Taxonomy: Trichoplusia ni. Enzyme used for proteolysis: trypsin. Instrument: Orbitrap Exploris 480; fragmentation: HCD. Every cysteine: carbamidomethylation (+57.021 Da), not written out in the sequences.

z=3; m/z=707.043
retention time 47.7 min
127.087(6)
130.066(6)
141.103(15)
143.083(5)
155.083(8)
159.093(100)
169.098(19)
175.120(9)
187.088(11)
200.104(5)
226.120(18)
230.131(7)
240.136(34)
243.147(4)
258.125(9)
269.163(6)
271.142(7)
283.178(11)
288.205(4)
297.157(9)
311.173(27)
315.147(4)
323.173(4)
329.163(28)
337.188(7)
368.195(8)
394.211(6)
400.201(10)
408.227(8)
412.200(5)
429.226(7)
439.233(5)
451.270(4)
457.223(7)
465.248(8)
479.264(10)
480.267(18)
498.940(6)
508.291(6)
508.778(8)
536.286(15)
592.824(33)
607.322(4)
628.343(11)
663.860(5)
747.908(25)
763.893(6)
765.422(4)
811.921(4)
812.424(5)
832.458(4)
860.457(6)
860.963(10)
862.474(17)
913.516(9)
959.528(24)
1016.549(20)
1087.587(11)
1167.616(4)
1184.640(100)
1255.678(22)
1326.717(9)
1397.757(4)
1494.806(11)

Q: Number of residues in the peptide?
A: Number of residues: 22.

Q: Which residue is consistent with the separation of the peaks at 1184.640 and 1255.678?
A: The difference is 71.038, which corresponds to alanine (A), residue mass 71.037.

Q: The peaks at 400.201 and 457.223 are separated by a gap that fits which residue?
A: Subtraction gives 57.022, which matches the residue mass of glycine (G) (57.021).

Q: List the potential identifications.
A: AAWAGPAPAAAPAGPPGPHWLR - highly likely

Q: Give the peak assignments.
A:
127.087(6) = internal GP-28
130.066(6) = ?
141.103(15) = internal PA-28
143.083(5) = b2
155.083(8) = internal GP
159.093(100) = immonium W
169.098(19) = internal PA
175.120(9) = y1
187.088(11) = ?
200.104(5) = ?
226.120(18) = internal AGP
230.131(7) = internal AW-28
240.136(34) = internal APA
243.147(4) = ?
258.125(9) = internal AW
269.163(6) = ?
271.142(7) = ?
283.178(11) = ?
288.205(4) = y2
297.157(9) = internal AGPA
311.173(27) = internal APAA
315.147(4) = internal WAG
323.173(4) = internal GPAP
329.163(28) = b3
337.188(7) = internal PAPA
368.195(8) = ?
394.211(6) = ?
400.201(10) = b4
408.227(8) = internal PAPAA
412.200(5) = internal WAGP
429.226(7) = a5
439.233(5) = ?
451.270(4) = ?
457.223(7) = b5
465.248(8) = ?
479.264(10) = internal PAPAAA
480.267(18) = y8(2+)
498.940(6) = ?
508.291(6) = ?
508.778(8) = y9(2+)
536.286(15) = ?
592.824(33) = y11(2+)
607.322(4) = ?
628.343(11) = y12(2+)
663.860(5) = y13(2+)
747.908(25) = y15(2+)
763.893(6) = ?
765.422(4) = y6
811.921(4) = ?
812.424(5) = ?
832.458(4) = ?
860.457(6) = y18(2+)
860.963(10) = y18(2+) M+1
862.474(17) = y7
913.516(9) = ?
959.528(24) = y8
1016.549(20) = y9
1087.587(11) = y10
1167.616(4) = y11-17
1184.640(100) = y11
1255.678(22) = y12
1326.717(9) = y13
1397.757(4) = y14
1494.806(11) = y15

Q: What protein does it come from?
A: Ribosome-binding protein 1-like isoform X1 (LOC113504836, A0A7E5WSG9), residues 748 to 769.

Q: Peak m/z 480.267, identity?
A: m/z 480.267 is y8(2+): the last 8 residues (PPGPHWLR), charge 2+.

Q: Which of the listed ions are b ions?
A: b2, b3, b4 and b5.

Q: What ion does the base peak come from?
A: m/z 159.093 = immonium W; the immonium ion of tryptophan.